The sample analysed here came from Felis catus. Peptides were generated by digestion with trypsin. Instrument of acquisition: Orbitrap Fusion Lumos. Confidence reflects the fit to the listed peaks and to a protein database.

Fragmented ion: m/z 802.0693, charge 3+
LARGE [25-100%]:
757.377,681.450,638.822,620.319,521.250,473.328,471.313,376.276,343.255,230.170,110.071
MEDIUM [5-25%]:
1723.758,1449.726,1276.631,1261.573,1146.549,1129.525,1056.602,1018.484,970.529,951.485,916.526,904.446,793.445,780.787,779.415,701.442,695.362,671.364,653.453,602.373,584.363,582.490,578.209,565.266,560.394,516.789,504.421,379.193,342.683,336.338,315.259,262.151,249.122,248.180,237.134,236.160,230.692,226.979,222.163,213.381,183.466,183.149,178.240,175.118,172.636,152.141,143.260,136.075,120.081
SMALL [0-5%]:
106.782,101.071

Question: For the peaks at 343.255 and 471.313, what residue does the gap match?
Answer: Here the gap is 128.058, a match for glutamine (Q) with its residue mass of 128.059.

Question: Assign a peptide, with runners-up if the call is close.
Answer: [+229.1629]-IQPLPSYDDQNFHVC[+57.0215]VSR
Confidence in the match: 99%

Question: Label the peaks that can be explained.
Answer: 471.313 b2, 681.450 b4, 230.170 whole tag, 757.377 y6, 620.319 y5, 110.071 immonium H, 343.255 b1, 521.250 y4, 904.446 y7, 653.453 a4, 1018.484 y8, 136.075 immonium Y, 1261.573 y10, 1146.549 y9, 315.259 a1, 379.193 y6++, 175.118 y1, 578.209 int(PSYDD), 1129.525 y9-NH3, 1723.758 y14, 565.266 y9-NH3++, 237.134 int(HV), 120.081 immonium F, 262.151 y2, 101.071 immonium Q